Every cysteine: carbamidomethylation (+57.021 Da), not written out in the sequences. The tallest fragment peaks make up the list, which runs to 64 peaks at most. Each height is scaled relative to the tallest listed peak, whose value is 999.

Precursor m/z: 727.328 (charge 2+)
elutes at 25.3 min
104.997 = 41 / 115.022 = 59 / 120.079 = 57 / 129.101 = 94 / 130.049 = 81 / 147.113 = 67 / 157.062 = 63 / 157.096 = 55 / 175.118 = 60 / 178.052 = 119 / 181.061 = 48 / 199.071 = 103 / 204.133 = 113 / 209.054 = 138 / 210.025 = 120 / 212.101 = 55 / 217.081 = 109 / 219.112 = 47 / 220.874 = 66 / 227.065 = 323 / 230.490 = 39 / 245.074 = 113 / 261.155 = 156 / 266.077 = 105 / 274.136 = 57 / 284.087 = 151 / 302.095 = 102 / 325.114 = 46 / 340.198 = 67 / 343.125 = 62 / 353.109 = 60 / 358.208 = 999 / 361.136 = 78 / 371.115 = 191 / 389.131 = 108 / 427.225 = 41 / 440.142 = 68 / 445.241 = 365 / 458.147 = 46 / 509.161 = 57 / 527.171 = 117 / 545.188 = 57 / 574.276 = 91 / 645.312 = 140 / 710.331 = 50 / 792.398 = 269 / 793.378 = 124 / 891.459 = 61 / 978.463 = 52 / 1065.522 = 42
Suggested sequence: [+42.0106]-DSGSSSVFAESPGGK
Posterior probability: 0.85
PTMs: acetylation on the N-terminus | Formula: C60H92N16O26 | Calculated monoisotopic mass: 1452.6369 Da | Share of listed intensity explained: 70% | Cleavages seen: 12 of 14 | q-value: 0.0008 | From protein: SRC kinase signaling inhibitor 1 (Srcin1, Q9QWI6) | Protein's organism: Mus musculus | Precursor neutral mass: 1452.641 Da | Stretches of unproven order: D1-S2
Labelled peaks:
147.113: y1
204.133: y2
261.155: y3
358.208: y4
445.241: y5
574.276: y6
645.312: y7
792.398: y8
891.459: y9
1065.522: y11
245.074: b2
302.095: b3
389.131: b4
129.101: y1-H2O
340.198: y4-H2O
427.225: y5-H2O
227.065: b2-H2O
284.087: b3-H2O
371.115: b4-H2O
458.147: b5-H2O
545.188: b6-H2O
130.049: a1
217.081: a2
361.136: a4
212.101: internal-PGG
219.112: internal-FA
120.079: F immonium

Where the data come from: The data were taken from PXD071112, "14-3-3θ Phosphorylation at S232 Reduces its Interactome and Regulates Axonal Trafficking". Origin (species): Mus musculus. Experimental condition: material: cerebral cortex; genotype: Cre control; sex: male; time: 3 months of age; extract: anti-14-3-3θ immunoprecipitation. Digestion enzyme: trypsin. The fragmentation method was HCD, and the measurements were made on LTQ Orbitrap Velos.